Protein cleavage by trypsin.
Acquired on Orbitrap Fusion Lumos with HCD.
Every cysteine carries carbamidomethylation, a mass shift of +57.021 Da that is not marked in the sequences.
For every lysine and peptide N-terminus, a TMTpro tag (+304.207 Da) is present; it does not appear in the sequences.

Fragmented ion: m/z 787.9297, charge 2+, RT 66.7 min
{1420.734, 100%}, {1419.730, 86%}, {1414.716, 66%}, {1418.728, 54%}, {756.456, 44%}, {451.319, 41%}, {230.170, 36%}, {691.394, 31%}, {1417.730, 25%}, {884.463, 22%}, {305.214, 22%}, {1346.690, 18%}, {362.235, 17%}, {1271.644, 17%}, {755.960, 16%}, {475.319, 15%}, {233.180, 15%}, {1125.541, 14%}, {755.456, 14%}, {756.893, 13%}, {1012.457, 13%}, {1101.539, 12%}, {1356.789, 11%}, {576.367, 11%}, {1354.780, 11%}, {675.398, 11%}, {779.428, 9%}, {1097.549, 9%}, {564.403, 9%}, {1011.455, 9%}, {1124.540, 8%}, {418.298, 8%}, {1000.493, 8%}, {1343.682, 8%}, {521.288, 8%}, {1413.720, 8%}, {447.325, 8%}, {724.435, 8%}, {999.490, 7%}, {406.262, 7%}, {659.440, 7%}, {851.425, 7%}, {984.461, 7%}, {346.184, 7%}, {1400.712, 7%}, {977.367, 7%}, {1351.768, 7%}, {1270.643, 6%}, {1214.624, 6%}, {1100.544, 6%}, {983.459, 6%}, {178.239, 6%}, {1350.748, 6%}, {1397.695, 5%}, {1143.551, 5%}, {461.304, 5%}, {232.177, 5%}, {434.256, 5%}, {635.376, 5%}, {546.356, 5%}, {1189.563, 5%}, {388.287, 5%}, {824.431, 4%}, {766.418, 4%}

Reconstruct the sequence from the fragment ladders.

Precursor neutral mass is 1573.845 Da (m/z 787.9297, charge state 2+).

y series, reading in from the C-terminus, initial value water plus a proton (19.018):
y1 451.319: +432.301 = K(+304.21)
y2 564.403: +113.084 = L/I
y3 724.435: +160.032 = C(+57.02)
y4 884.463: +160.028 = C(+57.02)
y5 999.490: +115.027 = D
y6 1100.544: +101.054 = T
Delta (MH+ - last y): 474.31 = possibly A + V, or G + L/I, after taking off the terminal +304.21

The b series goes from the N-terminus, and its starting value is a proton (1.007):
b1 362.235: +361.228 = G with the terminal +304.21
b2 475.319: +113.084 = L/I
b3 576.367: +101.048 = T
b4 691.394: +115.027 = D
b5 851.425: +160.031 = C(+57.02)
b6 1011.455: +160.030 = C(+57.02)
b7 1124.540: +113.085 = L/I
Last b -> MH+ - H2O (whole peptide): 432.30 = K(+304.21)

The peptide that matches is GLTDCCLK, with a calculated mass of 1573.845 Da. Note that the steps do not separate L from I.

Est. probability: 99%
Marked peaks:
305.21,tag ion
362.24,b1
447.33,a2
451.32,y1
475.32,b2
564.40,y2
576.37,b3
691.39,b4
724.44,y3
851.43,b5
884.46,y4
983.46,a6
984.46,a6 M+1
999.49,y5
1000.49,y5 M+1
1011.46,b6
1100.54,y6
1124.54,b7